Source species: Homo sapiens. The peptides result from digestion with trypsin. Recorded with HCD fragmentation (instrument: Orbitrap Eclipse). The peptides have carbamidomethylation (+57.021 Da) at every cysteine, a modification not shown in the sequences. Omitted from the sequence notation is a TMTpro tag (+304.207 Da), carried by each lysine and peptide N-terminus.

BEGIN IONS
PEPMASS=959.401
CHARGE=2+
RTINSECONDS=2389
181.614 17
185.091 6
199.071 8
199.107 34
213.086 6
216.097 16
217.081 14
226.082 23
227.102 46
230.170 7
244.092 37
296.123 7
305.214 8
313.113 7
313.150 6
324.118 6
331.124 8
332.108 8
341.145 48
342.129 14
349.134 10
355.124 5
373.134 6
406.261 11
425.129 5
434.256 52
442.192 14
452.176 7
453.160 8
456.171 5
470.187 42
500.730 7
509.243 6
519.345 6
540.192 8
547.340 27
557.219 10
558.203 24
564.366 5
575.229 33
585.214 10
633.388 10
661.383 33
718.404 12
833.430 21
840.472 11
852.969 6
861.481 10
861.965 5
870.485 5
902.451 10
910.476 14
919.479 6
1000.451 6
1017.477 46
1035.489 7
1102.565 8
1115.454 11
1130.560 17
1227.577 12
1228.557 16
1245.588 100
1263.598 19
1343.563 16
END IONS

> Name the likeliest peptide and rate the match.
1) ELNGDS(ph)DLDPENES (near certain)

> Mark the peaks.
  349.134 y3 +NES
  575.229 y5 +PE
  434.256 b1 +E
  547.340 b2 +L
  661.383 b3 +N
  718.404 b4 +G
  833.430 b5 +D
  1115.454 b7 +S(ph)D
  1343.563 b9 +LD
  217.081 y2-H2O
  331.124 y3-H2O
  332.108 y3-NH3
  557.219 y5-H2O
  558.203 y5-NH3
  902.451 b6-H3PO4
  1017.477 b7-H3PO4
  1130.560 b8-H3PO4
  1245.588 b9-H3PO4
  406.261 a1
  519.345 a2
  633.388 a3
  185.091 int(DP-CO)
  199.107 int(PE-CO)
  213.086 int(DP)
  216.097 int(EN-CO)
  226.082 int(EN-H2O)
  227.102 int(PE)
  244.092 int(EN)
  324.118 int(DPE-H2O)
  341.145 int(PEN)
  342.129 int(DPE)
  355.124 int(ENE-H2O)
  373.134 int(ENE)
  456.171 int(DPEN)
  470.187 int(PENE)
  305.214 whole tag

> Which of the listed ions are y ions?
y3 and y5.

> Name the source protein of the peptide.
WD repeat-containing protein 43 (WDR43, Q15061), residues 661 to 674.